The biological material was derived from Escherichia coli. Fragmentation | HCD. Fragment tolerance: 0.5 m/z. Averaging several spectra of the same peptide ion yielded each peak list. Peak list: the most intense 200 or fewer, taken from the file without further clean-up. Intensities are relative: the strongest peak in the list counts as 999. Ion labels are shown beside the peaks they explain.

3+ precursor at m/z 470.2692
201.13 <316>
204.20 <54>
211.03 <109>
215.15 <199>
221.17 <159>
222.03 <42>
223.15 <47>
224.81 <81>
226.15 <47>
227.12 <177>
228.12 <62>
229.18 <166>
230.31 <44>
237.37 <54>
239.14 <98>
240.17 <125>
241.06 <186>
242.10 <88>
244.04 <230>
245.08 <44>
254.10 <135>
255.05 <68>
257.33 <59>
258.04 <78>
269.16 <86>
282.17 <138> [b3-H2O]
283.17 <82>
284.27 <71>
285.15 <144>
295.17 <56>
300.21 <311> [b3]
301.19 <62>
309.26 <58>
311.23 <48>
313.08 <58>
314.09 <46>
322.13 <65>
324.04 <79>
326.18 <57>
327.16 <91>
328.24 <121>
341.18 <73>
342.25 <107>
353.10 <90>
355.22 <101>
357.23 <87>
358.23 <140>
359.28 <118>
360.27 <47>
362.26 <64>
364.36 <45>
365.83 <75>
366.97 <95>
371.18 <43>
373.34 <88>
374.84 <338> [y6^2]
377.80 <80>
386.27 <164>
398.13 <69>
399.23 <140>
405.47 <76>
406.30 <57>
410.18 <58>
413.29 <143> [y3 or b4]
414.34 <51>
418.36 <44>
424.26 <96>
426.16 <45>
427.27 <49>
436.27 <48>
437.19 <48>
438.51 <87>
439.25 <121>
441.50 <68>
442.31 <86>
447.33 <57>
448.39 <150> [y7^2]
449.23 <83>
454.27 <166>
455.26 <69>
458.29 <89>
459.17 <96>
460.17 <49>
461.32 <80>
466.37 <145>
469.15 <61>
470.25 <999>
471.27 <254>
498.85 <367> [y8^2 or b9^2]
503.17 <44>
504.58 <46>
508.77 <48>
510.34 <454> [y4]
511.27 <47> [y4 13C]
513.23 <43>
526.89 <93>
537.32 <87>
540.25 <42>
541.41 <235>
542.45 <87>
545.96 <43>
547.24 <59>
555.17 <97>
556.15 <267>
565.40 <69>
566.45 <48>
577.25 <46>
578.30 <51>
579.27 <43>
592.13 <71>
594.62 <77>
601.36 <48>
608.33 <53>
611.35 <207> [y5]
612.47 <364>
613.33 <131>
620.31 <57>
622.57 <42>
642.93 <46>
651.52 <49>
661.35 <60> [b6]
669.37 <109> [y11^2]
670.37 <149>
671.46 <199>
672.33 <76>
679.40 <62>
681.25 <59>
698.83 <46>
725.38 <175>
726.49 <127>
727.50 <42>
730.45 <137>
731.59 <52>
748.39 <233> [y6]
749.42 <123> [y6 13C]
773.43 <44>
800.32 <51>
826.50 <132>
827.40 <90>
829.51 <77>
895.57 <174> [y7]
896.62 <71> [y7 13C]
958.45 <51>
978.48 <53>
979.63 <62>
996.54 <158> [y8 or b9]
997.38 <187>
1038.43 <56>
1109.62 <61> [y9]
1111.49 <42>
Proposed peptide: ADILTFHTPL[+6.0201]FK
Match confidence: very strong
PTMs: a heavy SILAC label on L10; Molecular formula: C62[13C]6H103N15O17; Monoisotopic mass: 1407.7858 Da; Organism: Escherichia coli; Order not shown by the fragments: D2-I3, L4-T5, P9-K12